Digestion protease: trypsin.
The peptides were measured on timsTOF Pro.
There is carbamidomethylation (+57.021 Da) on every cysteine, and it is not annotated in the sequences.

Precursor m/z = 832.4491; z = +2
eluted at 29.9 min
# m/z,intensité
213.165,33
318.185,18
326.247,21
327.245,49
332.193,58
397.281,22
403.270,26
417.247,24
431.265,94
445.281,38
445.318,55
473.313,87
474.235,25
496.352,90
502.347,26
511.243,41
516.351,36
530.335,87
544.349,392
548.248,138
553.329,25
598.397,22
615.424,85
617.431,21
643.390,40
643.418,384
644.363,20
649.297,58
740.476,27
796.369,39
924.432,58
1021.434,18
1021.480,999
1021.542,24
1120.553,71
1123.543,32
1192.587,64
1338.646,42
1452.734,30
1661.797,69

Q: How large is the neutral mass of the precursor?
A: 1662.884 Da, the result of (m/z minus 1.00728) times 2.

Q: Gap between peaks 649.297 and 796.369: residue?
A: With a residue mass of 147.068, phenylalanine (F) matches the gap of 147.072.

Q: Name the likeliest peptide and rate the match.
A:
- VILFAVPGAFTPGCSK (99%)

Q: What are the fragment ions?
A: 318.185 internal-FAV | 326.247 b3 | 431.265 internal-LFAV | 445.281 internal-ILFA | 445.318 a4 | 473.313 b4 | 474.235 internal-PGAFT | 511.243 y10^2+ | 544.349 b5 | 548.248 y5 | 615.424 a6 | 643.418 b6 | 649.297 y6 | 740.476 b7 | 796.369 y7 | 924.432 y9 | 1021.480 y10 | 1120.553 y11 | 1338.646 y13

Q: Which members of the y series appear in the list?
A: y5, y6, y7, y9, y10, y11 and y13.

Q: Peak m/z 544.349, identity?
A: m/z 544.349 is due to b5, that is, the first 5 residues (VILFA), charge 1+.

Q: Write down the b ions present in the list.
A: b3, b4, b5, b6 and b7.